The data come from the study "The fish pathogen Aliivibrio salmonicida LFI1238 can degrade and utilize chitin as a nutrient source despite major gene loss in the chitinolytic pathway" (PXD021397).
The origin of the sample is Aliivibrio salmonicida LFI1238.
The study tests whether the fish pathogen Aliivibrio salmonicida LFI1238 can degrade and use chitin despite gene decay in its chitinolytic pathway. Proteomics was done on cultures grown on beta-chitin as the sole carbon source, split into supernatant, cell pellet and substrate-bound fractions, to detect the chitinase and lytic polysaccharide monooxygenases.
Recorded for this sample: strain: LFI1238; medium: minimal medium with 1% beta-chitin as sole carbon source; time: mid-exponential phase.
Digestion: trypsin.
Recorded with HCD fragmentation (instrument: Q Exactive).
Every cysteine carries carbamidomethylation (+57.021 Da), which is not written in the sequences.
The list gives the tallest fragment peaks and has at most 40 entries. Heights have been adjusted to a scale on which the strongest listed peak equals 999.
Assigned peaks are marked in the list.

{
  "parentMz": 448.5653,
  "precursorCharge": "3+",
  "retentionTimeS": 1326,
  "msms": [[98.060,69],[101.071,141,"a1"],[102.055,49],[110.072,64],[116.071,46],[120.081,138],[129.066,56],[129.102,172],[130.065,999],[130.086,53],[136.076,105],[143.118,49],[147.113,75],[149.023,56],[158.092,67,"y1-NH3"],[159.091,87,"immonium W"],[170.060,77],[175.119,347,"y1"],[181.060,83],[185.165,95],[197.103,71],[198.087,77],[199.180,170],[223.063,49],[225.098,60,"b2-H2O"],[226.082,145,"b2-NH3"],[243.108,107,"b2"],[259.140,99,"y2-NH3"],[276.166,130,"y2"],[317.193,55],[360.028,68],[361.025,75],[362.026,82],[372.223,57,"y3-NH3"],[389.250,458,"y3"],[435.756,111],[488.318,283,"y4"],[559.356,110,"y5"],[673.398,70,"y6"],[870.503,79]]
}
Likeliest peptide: QNWNQNAVLTR, 0.99
Molecular formula: C57H90N20O18
Calculated mass: 1342.6742 Da
Mass error: -0.1 ppm
Explained intensity: 42%
Backbone bonds with an ion: 7 of 10
Source protein: GlcNAc-binding protein A (gbpA, B6EQB6)
Species: Aliivibrio salmonicida
Observed mass: 1342.674 Da
Residues whose order the peaks leave open: Q1-N2, W3-Q5